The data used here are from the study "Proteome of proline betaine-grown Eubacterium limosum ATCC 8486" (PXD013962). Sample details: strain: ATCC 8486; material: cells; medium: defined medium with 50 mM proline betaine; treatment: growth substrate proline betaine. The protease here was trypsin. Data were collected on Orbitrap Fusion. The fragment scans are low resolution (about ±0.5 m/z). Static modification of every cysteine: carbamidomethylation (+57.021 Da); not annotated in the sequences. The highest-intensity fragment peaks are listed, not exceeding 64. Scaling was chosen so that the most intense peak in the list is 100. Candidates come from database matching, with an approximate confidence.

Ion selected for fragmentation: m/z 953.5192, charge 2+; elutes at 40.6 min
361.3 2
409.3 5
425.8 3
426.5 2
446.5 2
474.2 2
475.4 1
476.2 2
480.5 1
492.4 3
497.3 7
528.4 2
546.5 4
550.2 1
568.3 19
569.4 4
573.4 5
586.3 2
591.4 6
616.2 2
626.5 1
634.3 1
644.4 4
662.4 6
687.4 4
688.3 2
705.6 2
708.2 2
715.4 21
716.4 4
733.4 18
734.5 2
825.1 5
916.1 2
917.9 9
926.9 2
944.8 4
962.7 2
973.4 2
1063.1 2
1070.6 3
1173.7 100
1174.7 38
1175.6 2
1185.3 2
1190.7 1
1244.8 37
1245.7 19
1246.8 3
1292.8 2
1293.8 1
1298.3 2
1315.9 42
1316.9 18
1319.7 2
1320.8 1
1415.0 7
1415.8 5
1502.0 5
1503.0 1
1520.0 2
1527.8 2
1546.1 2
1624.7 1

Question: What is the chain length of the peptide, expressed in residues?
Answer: A total of 18 residues.

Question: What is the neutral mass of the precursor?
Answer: Computed: 1905.024 Da. Method: (m/z − 1.00728) × 2.

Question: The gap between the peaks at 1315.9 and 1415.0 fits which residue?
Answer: The step is 99.1; valine (V) has residue mass 99.1 and matches it.

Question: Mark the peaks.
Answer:
- y3 +ITK, 361.3
- y10, 1173.7
- y11 +A, 1244.8
- y12 +A, 1315.9
- y13 +V, 1415.0
- y14 +S, 1502.0
- y15(2+) +F, 825.1
- b5, 492.4
- b6 +V, 591.4
- b7 +A, 662.4
- b8 +A, 733.4
- b12, 1190.7
- b13 +E, 1319.7
- y17-H2O(2+), 916.1
- b6-H2O, 573.4
- b7-H2O, 644.4
- b8-H2O, 715.4
- a8, 705.6
- b8-H2O M+1, 716.4
- b8 M+1, 734.5
- y10 M+1, 1174.7
- y11 M+1, 1245.7
- y12 M+1, 1316.9
- b13 M+1, 1320.8
- y14 M+1, 1503.0

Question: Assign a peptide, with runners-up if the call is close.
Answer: GEAFSVAAPNFVELLITK
Confidence: 99%

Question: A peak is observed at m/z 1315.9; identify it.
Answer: m/z 1315.9 = y12; the last 12 residues (AAPNFVELLITK), charge 1+.

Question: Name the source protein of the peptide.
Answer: Elongation factor P (efp, A0AAC9QU78), residues 118 to 135.